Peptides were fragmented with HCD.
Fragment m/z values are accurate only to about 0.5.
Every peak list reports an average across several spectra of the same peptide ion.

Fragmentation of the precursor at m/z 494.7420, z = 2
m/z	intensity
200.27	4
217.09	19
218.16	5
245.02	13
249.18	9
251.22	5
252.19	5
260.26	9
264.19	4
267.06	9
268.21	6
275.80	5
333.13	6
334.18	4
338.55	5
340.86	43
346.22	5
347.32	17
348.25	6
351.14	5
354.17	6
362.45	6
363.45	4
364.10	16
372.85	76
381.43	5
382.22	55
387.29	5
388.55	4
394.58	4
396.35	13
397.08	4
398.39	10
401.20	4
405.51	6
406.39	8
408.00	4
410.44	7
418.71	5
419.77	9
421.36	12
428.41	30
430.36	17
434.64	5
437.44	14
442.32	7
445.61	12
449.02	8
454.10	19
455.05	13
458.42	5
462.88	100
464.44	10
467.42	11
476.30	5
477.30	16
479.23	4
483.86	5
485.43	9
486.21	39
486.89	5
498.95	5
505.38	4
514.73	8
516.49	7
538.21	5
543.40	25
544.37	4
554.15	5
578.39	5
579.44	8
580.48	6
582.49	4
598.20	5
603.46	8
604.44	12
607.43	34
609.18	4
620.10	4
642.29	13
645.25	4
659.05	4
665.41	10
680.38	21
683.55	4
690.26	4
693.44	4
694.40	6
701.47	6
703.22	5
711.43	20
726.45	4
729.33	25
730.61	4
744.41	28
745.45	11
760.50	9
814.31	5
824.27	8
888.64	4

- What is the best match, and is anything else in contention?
  DEHLM[Oxidation]SLK (prob. 99%)

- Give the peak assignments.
  372.85 [y6^2]; 382.22 [b3]; 486.21 [p-H2O^2]; 607.43 [y5]; 744.41 [y6]; 729.33 [b6]; 217.09 [a2]; 347.32 [y3]; 477.30 [b4-H2O or y4-NH3]; 364.10 [b3-H2O]; 437.44 [y7^2]; 642.29 [b5]; 245.02 [b2]; 745.45 [y6 iso1]; 260.26 [y2]; 354.17 [a3]; 476.30 [y4-H2O]; 726.45 [y6-H2O]

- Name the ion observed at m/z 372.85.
  The annotation at m/z 372.85 is y6^2, which stands for the last 6 residues (HLMSLK), charge 2+.

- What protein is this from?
  Enterobactin synthase component B (entB, P0ADI4), residues 184 to 191.

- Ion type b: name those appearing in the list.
  b2, b3, b5 and b6.